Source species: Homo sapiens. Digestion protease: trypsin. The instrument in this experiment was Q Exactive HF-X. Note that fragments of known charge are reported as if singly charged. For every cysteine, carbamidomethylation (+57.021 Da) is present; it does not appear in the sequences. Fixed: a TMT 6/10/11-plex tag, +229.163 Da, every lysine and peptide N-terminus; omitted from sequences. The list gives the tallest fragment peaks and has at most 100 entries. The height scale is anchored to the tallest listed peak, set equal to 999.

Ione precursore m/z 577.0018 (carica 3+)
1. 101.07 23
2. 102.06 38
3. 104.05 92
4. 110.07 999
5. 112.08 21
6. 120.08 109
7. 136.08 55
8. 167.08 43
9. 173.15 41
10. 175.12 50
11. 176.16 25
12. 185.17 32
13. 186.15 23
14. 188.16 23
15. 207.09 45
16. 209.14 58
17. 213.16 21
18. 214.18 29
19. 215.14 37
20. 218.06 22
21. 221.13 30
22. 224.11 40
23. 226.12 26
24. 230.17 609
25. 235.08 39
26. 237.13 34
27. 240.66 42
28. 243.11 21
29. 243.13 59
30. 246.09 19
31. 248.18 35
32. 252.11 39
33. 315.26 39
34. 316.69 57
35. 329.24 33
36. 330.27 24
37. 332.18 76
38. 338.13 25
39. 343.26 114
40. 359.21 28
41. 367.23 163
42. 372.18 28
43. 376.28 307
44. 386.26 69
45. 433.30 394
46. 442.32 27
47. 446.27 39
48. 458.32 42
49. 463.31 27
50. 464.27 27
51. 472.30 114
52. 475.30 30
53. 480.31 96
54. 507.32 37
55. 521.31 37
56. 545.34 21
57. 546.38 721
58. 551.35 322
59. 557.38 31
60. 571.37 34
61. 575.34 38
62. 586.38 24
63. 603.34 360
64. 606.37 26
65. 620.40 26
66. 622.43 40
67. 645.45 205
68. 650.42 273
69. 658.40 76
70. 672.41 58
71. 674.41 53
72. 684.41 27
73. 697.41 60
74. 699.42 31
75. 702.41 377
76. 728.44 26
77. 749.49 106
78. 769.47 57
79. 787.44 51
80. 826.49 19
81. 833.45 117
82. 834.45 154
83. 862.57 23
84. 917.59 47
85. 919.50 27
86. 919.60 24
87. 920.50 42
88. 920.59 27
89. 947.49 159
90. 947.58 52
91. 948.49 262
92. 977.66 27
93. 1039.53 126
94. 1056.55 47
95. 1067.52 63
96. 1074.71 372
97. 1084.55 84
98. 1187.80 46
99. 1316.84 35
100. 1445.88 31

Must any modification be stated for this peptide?
Negative.

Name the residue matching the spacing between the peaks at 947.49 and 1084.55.
Observed difference: 137.06. Matching residue: histidine (H). Residue mass: 137.06.

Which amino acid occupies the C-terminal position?
Residue: lysine (K).

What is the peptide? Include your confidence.
1. LMEVMNHVLGK - 0.98

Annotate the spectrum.
376.28 -> y1, 433.30 -> y2, 546.38 -> y3, 645.45 -> y4, 343.26 -> b1, 603.34 -> b3, 702.41 -> b4, 833.45 -> b5, 947.49 -> b6, 1084.55 -> b7, 1067.52 -> b7-NH3, 315.26 -> a1, 575.34 -> a3, 674.41 -> a4, 919.50 -> a6, 1056.55 -> a7, 185.17 -> int VL-CO, 209.14 -> int HV-CO, 213.16 -> int VL, 224.11 -> int NH-CO, 237.13 -> int HV, 246.09 -> int MN, 252.11 -> int NH, 102.06 -> immonium E, 104.05 -> immonium M, 110.07 -> immonium H, 230.17 -> whole tag

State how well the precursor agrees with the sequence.
We calculate m/z 577.0017, so the error is +0.2 ppm.

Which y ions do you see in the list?
y1, y2, y3 and y4.

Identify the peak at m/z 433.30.
You are looking at y2 at m/z 433.30, which corresponds to the last 2 residues (GK), charge 1+.